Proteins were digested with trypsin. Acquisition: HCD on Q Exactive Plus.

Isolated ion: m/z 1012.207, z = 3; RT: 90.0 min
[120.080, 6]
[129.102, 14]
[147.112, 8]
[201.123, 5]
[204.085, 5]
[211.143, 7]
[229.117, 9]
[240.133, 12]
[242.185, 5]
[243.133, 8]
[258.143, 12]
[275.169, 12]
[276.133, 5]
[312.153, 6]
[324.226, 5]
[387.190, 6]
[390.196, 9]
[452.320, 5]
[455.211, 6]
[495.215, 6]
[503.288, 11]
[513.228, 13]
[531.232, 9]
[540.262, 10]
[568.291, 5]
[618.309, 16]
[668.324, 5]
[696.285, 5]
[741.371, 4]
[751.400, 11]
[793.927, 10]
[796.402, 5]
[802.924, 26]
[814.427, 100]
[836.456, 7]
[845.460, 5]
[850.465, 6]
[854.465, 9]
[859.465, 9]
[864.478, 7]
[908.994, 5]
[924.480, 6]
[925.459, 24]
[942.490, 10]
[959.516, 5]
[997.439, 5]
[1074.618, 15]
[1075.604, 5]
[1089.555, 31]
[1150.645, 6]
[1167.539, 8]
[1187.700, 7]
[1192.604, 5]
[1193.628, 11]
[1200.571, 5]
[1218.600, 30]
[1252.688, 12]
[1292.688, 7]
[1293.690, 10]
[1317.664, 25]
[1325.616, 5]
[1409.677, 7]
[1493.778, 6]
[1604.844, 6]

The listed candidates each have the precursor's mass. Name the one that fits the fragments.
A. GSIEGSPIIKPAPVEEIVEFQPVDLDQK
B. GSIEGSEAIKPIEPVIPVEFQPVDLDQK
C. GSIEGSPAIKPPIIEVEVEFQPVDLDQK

A. b and y ion matches: 21 for A, 16 for B and 16 for C.

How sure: 0.99
Peak assignments: 147.112 [y1 +K], 275.169 [y2 +Q], 390.196 [y3 +D], 503.288 [y4 +L], 618.309 [y5 +D], 814.427 [y7 +PV], 942.490 [y8 +Q], 1089.555 [y9 +F], 1218.600 [y10 +E], 1317.664 [y11 +V], 1252.688 [y22^2+], 258.143 [b3 +GSI], 387.190 [b4 +E], 531.232 [b6 +GS], 741.371 [b8 +PI], 854.465 [b9 +I], 1150.645 [b12 +KPA], 1604.844 [b16], 802.924 [b16^2+], 859.465 [b17^2+ +I], 908.994 [b18^2+ +V], 129.102 [y1-H2O], 924.480 [y8-H2O], 925.459 [y8-NH3], 1200.571 [y10-H2O], 240.133 [b3-H2O], 513.228 [b6-H2O], 836.456 [b9-H2O], 793.927 [b16-H2O^2+], 850.465 [b17-H2O^2+], 201.123 [int(SI)], 211.143 [int(PI)], 229.117 [int(VE)], 242.185 [int(IK)], 243.133 [int(IE)], 276.133 [int(FQ)], 312.153 [int(PVD)], 324.226 [int(PII)], 452.320 [int(PIIK)], 455.211 [int(PVEE)], 540.262 [int(PVDLD)], 668.324 [int(PVDLDQ)], 120.080 [F immonium]